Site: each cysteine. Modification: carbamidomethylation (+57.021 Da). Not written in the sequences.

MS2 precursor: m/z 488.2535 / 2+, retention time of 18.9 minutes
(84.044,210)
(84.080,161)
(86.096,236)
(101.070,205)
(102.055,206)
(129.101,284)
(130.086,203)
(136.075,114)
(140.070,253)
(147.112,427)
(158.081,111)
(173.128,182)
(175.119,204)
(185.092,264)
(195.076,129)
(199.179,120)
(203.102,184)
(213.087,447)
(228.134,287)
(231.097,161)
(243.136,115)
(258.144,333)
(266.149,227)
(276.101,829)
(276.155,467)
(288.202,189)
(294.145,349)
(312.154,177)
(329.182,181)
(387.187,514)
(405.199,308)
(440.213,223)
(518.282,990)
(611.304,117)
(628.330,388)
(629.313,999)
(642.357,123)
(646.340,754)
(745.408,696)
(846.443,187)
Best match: ETVQLEEK
Chance of being right: 99%
Competing matches: none
Chemical formula: C41H70N10O17; Backbone bonds with an ion: 6 of 7; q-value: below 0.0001; Protein match: Alpha-galactosidase (TGME49_254880, S8FD94); Protein's organism: Toxoplasma gondii
Ions assigned: 147.112 is y(1); 276.155 is y(2); 405.199 is y(3); 518.282 is y(4); 646.340 is y(5); 745.408 is y(6); 231.097 is b(2); 129.101 is y(1)-H2O; 130.086 is y(1)-NH3; 258.144 is y(2)-H2O; 387.187 is y(3)-H2O; 628.330 is y(5)-H2O; 629.313 is y(5)-NH3; 213.087 is b(2)-H2O; 312.154 is b(3)-H2O; 440.213 is b(4)-H2O; 102.055 is a(1); 203.102 is a(2); 228.134 is VQ internal; 243.136 is LE internal; 329.182 is TVQ internal; 84.044 is E-H2O immonium; 84.080 is K-NH3 immonium; 86.096 is L/I immonium; 101.070 is Q immonium

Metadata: Sample source (organism): Toxoplasma gondii ME49. Experimental condition: strain: ME49; extract: in-gel tryptic digest. Enzymatic digestion was performed using trypsin. MS/MS acquired on Orbitrap Eclipse.